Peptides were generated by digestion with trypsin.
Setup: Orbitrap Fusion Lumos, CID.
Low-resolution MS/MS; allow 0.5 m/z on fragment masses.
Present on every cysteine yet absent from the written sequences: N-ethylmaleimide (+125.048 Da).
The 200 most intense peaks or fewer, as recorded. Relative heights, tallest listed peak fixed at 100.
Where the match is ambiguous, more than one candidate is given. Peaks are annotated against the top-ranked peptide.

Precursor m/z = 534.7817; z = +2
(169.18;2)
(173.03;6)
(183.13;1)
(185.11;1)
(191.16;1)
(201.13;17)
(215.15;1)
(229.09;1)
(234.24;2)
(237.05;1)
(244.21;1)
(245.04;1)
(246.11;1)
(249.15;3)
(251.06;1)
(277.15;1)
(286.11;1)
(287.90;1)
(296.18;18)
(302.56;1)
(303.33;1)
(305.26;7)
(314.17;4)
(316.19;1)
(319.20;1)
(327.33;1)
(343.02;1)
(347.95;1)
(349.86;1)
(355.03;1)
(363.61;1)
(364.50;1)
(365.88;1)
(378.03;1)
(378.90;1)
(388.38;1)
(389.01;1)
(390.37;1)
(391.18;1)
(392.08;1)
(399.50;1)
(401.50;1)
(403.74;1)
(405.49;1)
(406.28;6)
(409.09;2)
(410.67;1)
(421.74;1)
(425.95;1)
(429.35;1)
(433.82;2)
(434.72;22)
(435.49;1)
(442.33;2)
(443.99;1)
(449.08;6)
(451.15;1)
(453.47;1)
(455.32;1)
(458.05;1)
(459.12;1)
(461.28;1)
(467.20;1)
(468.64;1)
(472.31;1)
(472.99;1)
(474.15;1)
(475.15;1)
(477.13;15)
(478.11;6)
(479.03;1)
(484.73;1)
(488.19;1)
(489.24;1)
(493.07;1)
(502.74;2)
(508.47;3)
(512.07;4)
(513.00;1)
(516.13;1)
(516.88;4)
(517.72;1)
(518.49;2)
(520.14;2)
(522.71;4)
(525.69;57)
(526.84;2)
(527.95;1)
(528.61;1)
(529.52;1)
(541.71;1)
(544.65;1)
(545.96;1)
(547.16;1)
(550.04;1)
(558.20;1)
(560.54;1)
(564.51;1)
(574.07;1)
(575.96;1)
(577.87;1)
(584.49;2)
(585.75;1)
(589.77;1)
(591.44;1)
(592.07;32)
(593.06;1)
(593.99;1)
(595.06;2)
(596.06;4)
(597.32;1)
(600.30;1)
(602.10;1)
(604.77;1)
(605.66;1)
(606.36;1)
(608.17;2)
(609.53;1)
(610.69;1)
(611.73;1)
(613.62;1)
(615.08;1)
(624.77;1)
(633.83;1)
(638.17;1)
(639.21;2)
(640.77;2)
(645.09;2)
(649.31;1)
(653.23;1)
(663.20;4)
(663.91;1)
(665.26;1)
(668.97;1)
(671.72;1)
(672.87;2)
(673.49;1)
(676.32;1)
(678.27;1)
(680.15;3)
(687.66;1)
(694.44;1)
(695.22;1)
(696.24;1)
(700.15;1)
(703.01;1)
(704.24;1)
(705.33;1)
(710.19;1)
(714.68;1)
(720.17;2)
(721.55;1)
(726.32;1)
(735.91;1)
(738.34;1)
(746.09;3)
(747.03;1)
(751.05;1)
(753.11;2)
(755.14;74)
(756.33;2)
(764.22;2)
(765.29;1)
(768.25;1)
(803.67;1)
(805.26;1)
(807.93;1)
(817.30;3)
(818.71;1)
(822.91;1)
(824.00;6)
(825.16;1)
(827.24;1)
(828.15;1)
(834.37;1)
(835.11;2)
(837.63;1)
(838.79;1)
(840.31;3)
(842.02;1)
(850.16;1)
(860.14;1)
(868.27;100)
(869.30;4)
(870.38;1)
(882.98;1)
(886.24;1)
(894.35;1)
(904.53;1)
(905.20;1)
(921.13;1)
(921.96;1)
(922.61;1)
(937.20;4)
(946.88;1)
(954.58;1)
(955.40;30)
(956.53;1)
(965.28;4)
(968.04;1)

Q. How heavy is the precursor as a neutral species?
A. (m/z − 1.00728) × 2 = 1067.549 Da.

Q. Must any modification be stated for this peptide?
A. None to report.

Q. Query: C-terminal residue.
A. K (lysine).

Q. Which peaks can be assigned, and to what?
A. 173.03 a2, 201.13 b2, 296.18 b3-H2O, 314.17 b3, 406.28 y4, 434.72 y8²⁺, 449.08 a4, 477.13 b4 or y5, 525.69 p-H2O²⁺, 592.07 y6, 593.06 y6 isotope, 645.09 b6-H2O, 663.20 b6, 755.14 y7, 756.33 y7 isotope, 817.30 b8-H2O, 868.27 y8, 869.30 y8 isotope, 937.20 y9-H2O, 955.40 y9, 956.53 y9 isotope

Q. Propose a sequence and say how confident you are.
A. ISLYDATASK
Confidence: almost certain
Close rivals: none in contention